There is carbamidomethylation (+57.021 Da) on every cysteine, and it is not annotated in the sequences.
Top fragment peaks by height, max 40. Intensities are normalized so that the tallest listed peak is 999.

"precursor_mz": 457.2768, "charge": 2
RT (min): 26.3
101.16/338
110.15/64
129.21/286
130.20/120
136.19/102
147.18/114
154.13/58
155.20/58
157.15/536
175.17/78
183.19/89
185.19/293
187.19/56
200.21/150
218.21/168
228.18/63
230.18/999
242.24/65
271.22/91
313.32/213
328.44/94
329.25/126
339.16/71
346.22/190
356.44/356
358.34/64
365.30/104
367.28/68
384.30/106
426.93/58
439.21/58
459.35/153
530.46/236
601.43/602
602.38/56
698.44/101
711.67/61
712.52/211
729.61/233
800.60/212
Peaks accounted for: y4^2 = 230.18 | y6 = 601.43 | a2 = 157.15 | b2 = 185.19 | y1-H2O = 129.21 | y5 = 530.46 | y7 = 729.61 | b3 = 313.32 | y8 = 800.60 | y7-NH3 = 712.52 | y3 = 346.22 | y2 = 218.21 | y4 = 459.35 | y2-H2O = 200.21 | y3-NH3 = 329.25 | y1 = 147.18 | b4 = 384.30 | y7^2 = 365.30 | b4-NH3 = 367.28 | y6 iso1 = 602.38
ID: LAQAALQAK
Conf.: confident, 99%
PTMs: none
Monoisotopic mass: 912.5393 Da
Error: -0.2 ppm
Bonds covered: 8 of 8
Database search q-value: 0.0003
Protein: Elongation factor Ts (tsf, Q9RU80)
Measured neutral mass: 912.539 Da
Order not fixed by the main ion series: none

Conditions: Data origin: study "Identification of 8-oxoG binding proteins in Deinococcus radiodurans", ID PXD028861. Organism of origin: Deinococcus radiodurans R1 = ATCC 13939 = DSM 20539. The digesting enzyme was trypsin. Dissociation method: HCD. Expect fragment mass errors of up to 0.5 m/z.